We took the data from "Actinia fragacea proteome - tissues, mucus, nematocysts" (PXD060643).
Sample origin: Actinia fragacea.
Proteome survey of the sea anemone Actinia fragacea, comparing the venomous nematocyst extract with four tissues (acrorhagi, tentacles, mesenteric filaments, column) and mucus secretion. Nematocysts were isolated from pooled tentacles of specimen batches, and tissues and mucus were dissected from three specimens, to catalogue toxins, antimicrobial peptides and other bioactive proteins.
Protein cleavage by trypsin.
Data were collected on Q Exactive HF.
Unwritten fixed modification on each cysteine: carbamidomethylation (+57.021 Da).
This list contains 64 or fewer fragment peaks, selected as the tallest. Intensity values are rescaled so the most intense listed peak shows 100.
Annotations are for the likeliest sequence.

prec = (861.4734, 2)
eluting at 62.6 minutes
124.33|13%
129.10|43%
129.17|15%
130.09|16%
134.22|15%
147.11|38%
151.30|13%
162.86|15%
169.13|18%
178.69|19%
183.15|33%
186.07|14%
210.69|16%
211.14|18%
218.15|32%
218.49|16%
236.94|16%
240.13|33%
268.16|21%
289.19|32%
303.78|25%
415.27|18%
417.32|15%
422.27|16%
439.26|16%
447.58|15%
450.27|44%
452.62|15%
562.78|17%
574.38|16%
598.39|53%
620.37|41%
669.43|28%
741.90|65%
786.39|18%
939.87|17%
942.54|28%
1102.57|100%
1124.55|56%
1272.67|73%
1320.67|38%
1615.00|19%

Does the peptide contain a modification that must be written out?
Yes, the peptide is modified: cyclisation to pyroglutamate on the N-terminus.

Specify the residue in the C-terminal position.
The residue is lysine (K).

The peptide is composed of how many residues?
A total of 16 residues.

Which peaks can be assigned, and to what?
{"y(1)": 147.11, "y(2)": 218.15, "y(3)": 289.19, "y(6)": 598.39, "y(7)": 669.43, "y(9)": 942.54, "y(10)": 1102.57, "y(12)": 1272.67, "y(14)^2": 741.90, "b(2)": 240.13, "b(4)": 450.27, "b(6)": 620.37, "b(10)": 1124.55, "b(10)^2": 562.78, "b(12)": 1320.67, "y(1)-18": 129.10, "y(1)-17": 130.09, "a(4)": 422.27, "int PI-28": 183.15, "int PI": 211.14, "int PIG": 268.16}

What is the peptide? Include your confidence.
* [Gln->pyro-Glu]-QKPIGLCCIAPVLAAK | 99%

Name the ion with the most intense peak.
m/z 1102.57, ion y(10), the last 10 residues (CCIAPVLAAK), charge 1+.

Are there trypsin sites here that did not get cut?
No missed cleavages.